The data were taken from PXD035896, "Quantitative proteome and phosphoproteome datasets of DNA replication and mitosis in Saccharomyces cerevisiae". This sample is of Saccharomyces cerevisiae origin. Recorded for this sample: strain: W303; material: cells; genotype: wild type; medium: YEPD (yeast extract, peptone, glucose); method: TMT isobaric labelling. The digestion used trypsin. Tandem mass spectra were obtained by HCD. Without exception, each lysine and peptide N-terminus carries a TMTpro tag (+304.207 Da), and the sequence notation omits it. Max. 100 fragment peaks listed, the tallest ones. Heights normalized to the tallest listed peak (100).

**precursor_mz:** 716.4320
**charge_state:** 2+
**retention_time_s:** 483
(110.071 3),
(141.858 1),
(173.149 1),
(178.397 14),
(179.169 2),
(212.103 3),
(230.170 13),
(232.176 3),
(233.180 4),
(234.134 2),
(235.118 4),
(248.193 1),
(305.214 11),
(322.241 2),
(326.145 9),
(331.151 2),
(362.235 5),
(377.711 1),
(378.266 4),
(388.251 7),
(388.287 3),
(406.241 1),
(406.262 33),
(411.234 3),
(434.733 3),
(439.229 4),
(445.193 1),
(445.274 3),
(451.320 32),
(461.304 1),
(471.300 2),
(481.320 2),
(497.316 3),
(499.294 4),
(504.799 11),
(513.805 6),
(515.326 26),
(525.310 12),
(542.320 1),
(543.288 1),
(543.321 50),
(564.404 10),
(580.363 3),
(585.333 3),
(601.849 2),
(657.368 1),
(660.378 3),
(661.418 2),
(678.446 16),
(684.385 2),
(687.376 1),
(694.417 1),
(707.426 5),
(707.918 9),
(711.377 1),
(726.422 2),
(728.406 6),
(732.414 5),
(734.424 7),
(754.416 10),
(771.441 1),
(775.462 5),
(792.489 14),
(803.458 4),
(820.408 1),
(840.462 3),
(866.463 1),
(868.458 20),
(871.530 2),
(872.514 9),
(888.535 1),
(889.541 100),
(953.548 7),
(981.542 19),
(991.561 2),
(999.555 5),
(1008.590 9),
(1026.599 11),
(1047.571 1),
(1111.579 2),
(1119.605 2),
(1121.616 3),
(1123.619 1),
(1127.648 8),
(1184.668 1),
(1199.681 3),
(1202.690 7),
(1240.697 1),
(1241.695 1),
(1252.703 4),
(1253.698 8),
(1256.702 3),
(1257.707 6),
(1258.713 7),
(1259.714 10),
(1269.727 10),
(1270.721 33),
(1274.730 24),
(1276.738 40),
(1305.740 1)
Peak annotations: 110.071 Imm-H, 212.103 internal-PN, 235.118 internal-HP, 305.214 intact tag, 326.145 internal-PNN, 377.711 b(4)^2, 378.266 a(1), 406.262 b(1), 434.733 b(5)^2, 439.229 internal-PNNI, 445.274 y(5)^2, 451.320 y(1), 513.805 y(6)^2, 515.326 a(2), 525.310 b(2)-18, 543.321 b(2), 564.404 y(2), 661.418 y(3)-17, 678.446 y(3), 707.426 p-18^2, 707.918 p-17^2, 726.422 a(4), 754.416 b(4), 775.462 y(4)-17, 792.489 y(4), 840.462 a(5), 868.458 b(5), 872.514 y(5)-17, 889.541 y(5), 953.548 a(6), 981.542 b(6), 1026.599 y(6)
Call: THPNNIK [very high]
Monoisotopic mass: 1430.8491 Da
Error: +0.2 ppm
Matched intensity: 57%
Bonds covered: 6 of 6
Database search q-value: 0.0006
Protein match: ATP synthase subunit gamma, mitochondrial (ATP3, P38077)
Protein positions: 154-160
Taxon: Saccharomyces cerevisiae
Order not shown by the fragments: none